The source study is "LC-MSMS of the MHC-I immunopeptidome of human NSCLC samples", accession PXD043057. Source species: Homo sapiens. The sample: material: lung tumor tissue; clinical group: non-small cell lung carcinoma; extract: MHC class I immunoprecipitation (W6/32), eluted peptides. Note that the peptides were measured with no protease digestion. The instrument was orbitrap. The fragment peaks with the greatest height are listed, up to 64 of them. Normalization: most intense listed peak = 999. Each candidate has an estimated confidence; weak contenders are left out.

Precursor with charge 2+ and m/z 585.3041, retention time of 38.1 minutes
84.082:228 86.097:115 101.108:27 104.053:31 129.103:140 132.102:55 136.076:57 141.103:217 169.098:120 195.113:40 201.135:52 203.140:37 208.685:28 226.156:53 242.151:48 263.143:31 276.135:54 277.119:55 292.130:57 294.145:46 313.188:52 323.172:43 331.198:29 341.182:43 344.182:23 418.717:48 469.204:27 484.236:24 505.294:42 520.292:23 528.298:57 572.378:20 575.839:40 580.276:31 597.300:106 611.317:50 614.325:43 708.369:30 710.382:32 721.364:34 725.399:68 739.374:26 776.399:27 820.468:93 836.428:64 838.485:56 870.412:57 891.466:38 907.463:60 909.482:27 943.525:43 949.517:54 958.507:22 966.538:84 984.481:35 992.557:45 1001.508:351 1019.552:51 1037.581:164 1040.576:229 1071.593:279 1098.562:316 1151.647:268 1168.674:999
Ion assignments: imm(K-NH3) (84.08), imm(L/I) (86.10), imm(K) (101.11), imm(M) (104.05), y1 (132.10), a2 (141.10), b2 (169.10), y2 (263.14), int PPQ (323.17), int PPQEQ (580.28), int PQEQK (611.32), int PPQEQK (708.37), int PQEQKQ (739.37), y6 (776.40), b8 (907.46), y8-NH3 (984.48), y8 (1001.51), y9 (1098.56)
Sequence: APPQEQKQML
Certainty: very high, 99%
Modifications: none | Error: +2.2 ppm | Intensity explained: 31% | Cleavages seen: 5 of 9 | Neutral mass: 1168.594 Da | Stretches of unproven order: P3-Q4, E5-Q8